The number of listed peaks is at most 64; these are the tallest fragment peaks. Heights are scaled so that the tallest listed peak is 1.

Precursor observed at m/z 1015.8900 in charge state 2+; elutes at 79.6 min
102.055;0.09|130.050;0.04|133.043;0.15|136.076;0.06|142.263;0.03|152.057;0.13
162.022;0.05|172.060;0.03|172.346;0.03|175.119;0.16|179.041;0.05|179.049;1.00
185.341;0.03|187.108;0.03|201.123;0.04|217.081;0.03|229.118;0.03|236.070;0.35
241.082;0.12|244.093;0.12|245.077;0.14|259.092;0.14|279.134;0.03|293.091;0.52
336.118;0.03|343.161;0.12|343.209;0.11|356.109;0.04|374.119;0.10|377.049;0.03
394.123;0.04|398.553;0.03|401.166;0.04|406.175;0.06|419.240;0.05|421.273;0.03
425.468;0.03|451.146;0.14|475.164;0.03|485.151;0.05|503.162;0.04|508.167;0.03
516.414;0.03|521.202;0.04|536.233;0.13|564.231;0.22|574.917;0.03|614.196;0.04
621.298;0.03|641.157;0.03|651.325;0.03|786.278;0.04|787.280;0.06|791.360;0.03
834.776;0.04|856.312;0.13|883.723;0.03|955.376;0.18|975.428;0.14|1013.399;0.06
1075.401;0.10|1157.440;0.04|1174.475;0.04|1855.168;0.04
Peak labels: 102.055: a1+ | 133.043: imm(C(cam)) | 136.076: imm(Y) | 179.049: y1+ | 201.123: internal-SL | 217.081: a2+ | 229.118: internal-EV | 236.070: y2+ | 241.082: internal-EE-H2O | 244.093: internal-NE | 245.077: b2+ | 259.092: internal-EE | 293.091: y3+ | 336.118: internal-GYD | 343.161: internal-NEV | 356.109: b3-H2O+ | 374.119: b3+ | 394.123: internal-YDD | 401.166: internal-DDIG | 406.175: y4+ | 451.146: internal-GYDD | 475.164: a4+ | 485.151: b4-H2O+ | 503.162: b4+ | 521.202: y5+ | 614.196: b5-H2O+ | 856.312: y8+ | 955.376: y9+ | 1075.401: b9+ | 1157.440: b10-NH3+ | 1174.475: b10+
Candidate: EDEEESLNEVGYDDIGGC(cam) as its M+1 isotope
How sure: 0.90
Modifications: carbamidomethylation on C18
Molecular formula: C81H120N20O39S
Calculated monoisotopic mass: 2028.7742 Da
Explained intensity: 68%

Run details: Origin (species): Homo sapiens. Metastatic castration resistant prostate cancer tissues obtained at rapid autopsy were profiled by phosphoproteomics and integrated with mutational and transcriptomic data to infer activated kinases and signaling networks per patient. Patient pathway profiles were compared with prostate cancer cell lines such as 22Rv1. Sample conditions: method: Q Exactive. Fragmented using HCD.